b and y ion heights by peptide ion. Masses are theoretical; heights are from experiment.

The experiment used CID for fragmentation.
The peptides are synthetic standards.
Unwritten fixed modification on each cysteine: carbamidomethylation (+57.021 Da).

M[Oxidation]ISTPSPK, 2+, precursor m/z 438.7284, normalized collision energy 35
147.113/4 y1
214.629/5 y4++
244.166/40 y2
261.127/291 b2
265.153/1 y5++
331.198/18 y3
348.159/52 b3
365.211/1 y7++
428.250/107 y4
449.206/11 b4
529.298/105 y5
546.259/2 b5
616.330/1000 y6
633.291/14 b6
729.414/37 y7
730.344/18 b7

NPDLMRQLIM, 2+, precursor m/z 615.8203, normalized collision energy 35
212.103/10 b2
263.142/80 y2
327.130/8 b3
364.181/30 b6++
376.226/29 y3
396.217/47 y6++
428.211/127 b7++
440.214/36 b4
452.759/25 y7++
484.753/506 b8++
504.285/37 y4
510.272/87 y8++
541.295/1000 b9++
558.799/99 y9++
571.254/168 b5
660.386/44 y5
727.356/46 b6
791.427/35 y6
855.414/73 b7
904.511/40 y7
968.498/340 b8
1019.538/18 y8
1081.582/65 b9
1116.590/5 y9

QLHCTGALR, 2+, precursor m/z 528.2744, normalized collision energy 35
175.119/512 y1
242.150/283 b2
259.158/87 y5++
270.123/71 b4++
288.203/812 y2
339.174/107 y6++
349.158/48 b6++
359.240/52 y3
379.209/118 b3
384.677/136 b7++
416.262/1000 y4
441.219/246 b8++
517.309/817 y5
539.240/78 b4
640.287/522 b5
677.340/103 y6
697.309/127 b6
768.346/399 b7
814.399/383 y7
881.430/525 b8
927.483/217 y8

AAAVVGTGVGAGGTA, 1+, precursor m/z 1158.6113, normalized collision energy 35
376.183/8 y5
412.255/30 b5
433.204/47 y6
469.277/36 b6
532.273/81 y7
570.325/49 b7
589.294/270 y8
627.346/156 b8
690.342/204 y9
726.414/539 b9
747.363/1000 y10
783.436/175 b10
846.432/549 y11
854.473/545 b11
911.495/308 b12
945.500/167 y12
968.516/277 b13
1016.537/119 y13
1069.564/909 b14
1087.574/29 y14

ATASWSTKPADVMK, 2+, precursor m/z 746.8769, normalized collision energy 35
244.129/14 b3
278.153/89 y2
331.161/28 b4
377.222/226 y3
417.211/15 b8++
445.244/11 y8++
492.249/56 y4
501.256/23 b10++
517.241/72 b5
558.770/29 b11++
563.286/34 y5
581.800/113 y10++
604.273/24 b6
608.304/24 b12++
625.316/343 y11++
660.339/1000 y6
660.834/1000 y12++
673.824/43 b13++
705.320/60 b7
711.358/135 y13++
788.433/216 y7
833.415/77 b8
889.481/319 y8
930.468/12 b9
976.513/698 y9
1001.505/27 b10
1116.532/341 b11
1162.593/181 y10
1215.600/149 b12
1249.625/54 y11
1320.662/33 y12
1346.641/134 b13

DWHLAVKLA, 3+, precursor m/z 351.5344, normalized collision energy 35
166.121/2 y3++
203.139/57 y2
215.655/50 y4++
220.090/12 b3++
251.173/53 y5++
276.632/26 b4++
302.114/97 b2
307.715/292 y6++
312.150/223 b5++
361.685/6 b6++
376.245/1000 y7++
425.732/7 b7++
430.302/688 y4
439.172/156 b3
469.285/656 y8++
482.274/124 b8++
501.340/182 y5
552.257/39 b4
614.424/53 y6
623.294/43 b5
722.362/17 b6
751.482/6 y7
850.457/1 b7

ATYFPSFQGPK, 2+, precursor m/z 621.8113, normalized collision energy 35
173.092/1 b2
244.166/13 y2
288.661/1 y5++
301.187/24 y3
332.177/6 y6++
336.155/96 b3
380.703/104 y7++
429.246/15 y4
454.237/56 y8++
483.224/228 b4
535.769/271 y9++
576.314/38 y5
580.277/24 b5
586.293/32 y10++
663.346/35 y6
667.309/8 b6
760.399/1000 y7
814.377/11 b7
907.467/225 y8
942.436/17 b8
999.457/8 b9
1070.531/58 y9
1096.510/11 b10
1171.578/1 y10

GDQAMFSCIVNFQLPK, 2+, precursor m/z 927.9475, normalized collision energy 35
301.114/17 b3
357.250/327 y3
372.151/58 b4
485.308/303 y4
503.192/134 b5
603.321/8 y10++
632.377/442 y5
650.260/265 b6
737.292/111 b7
742.375/44 y12++
746.420/1000 y6
777.894/36 y13++
841.923/89 y14++
845.488/561 y7
897.323/146 b8
958.572/219 y8
1010.407/206 b9
1109.475/587 b10
1118.603/380 y9
1205.635/833 y10
1223.518/210 b11
1352.703/629 y11
1370.587/261 b12
1483.744/144 y12
1498.645/442 b13
1554.781/47 y13
1611.729/820 b14
1708.782/15 b15

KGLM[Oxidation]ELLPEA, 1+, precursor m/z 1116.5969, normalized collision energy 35
316.150/2 y3
429.234/9 y4
446.243/7 b4
542.318/16 y5
575.286/30 b5
671.361/9 y6
688.370/89 b6
801.454/1000 b7
818.396/5 y7
898.507/57 b8
931.480/2 y8
988.502/6 y9
1027.549/232 b9